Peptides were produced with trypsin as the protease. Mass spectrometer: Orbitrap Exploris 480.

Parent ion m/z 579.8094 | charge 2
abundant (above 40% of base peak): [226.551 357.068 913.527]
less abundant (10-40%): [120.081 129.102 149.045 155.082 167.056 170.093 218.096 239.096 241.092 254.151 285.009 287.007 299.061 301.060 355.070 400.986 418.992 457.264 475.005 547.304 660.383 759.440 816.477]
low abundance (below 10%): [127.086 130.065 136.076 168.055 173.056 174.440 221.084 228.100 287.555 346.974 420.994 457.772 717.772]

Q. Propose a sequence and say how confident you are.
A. NMPGVLMALGR
Assignment confidence: 99%
Runners-up: none in contention

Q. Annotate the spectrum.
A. 218.10: a2, 254.15: internal-PGV, 457.26: y9++, 547.30: y5, 660.38: y6, 759.44: y7, 816.48: y8, 913.53: y9

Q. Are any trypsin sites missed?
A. No, none.

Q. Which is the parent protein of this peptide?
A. dihydroxy-acid dehydratase (DAEQUDRAFT_661740, A0A165TNS6, Daedalea quercina), residues 162 to 172; it is shared, with other genes numbering 1.

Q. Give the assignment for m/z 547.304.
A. The ion observed at m/z 547.304 is y5. It represents the last 5 residues (MALGR), charge 1+.

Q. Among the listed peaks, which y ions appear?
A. y5, y6, y7, y8 and y9.